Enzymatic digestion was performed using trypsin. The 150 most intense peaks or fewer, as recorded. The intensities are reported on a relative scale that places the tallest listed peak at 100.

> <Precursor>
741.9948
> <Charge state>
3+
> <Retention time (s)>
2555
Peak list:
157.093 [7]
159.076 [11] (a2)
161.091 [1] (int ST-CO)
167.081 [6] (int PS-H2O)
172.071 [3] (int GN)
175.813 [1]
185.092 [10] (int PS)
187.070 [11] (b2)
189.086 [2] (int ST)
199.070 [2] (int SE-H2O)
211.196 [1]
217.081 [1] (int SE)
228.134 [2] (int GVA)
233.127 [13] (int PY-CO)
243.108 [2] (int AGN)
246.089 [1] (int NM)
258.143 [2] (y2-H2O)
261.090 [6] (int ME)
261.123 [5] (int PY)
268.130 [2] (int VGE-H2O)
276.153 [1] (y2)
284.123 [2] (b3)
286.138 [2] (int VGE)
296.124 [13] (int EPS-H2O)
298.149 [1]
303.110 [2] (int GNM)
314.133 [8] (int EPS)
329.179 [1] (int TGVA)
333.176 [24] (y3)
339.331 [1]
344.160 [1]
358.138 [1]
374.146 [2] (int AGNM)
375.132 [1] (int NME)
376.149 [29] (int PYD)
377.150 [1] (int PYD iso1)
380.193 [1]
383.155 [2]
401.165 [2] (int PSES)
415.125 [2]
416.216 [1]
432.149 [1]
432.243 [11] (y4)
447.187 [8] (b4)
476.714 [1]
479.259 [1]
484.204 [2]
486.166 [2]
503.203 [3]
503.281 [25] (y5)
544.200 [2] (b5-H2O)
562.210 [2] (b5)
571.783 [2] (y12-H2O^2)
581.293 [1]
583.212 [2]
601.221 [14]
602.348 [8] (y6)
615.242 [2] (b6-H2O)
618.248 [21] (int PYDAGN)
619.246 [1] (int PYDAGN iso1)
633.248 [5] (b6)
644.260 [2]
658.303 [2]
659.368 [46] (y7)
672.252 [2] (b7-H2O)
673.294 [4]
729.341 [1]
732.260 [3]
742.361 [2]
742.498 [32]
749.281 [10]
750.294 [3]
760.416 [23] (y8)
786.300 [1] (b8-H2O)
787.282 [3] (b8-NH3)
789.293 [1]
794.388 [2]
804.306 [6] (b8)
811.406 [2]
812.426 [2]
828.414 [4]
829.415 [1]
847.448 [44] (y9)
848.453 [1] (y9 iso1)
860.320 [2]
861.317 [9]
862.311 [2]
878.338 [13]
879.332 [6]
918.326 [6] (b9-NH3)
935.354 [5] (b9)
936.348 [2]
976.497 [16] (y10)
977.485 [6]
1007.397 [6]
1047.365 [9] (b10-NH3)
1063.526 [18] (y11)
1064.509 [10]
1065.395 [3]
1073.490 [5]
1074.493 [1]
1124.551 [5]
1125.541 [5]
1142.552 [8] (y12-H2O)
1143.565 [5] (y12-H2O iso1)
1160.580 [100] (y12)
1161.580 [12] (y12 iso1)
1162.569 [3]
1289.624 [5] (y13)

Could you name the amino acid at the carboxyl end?
K, lysine.

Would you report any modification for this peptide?
No modification to report.

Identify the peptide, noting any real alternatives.
GEPYDAGNMEPSESTGVAVGEK
Estimated probability: 99%

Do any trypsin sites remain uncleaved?
The peptide contains none.

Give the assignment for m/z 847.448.
The ion at m/z 847.448 is y9, corresponding to the last 9 residues (STGVAVGEK), charge 1+.

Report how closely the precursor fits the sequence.
Computed m/z 741.9952, giving -0.5 ppm error.

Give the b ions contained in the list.
b2, b3, b4, b5, b6, b8 and b9.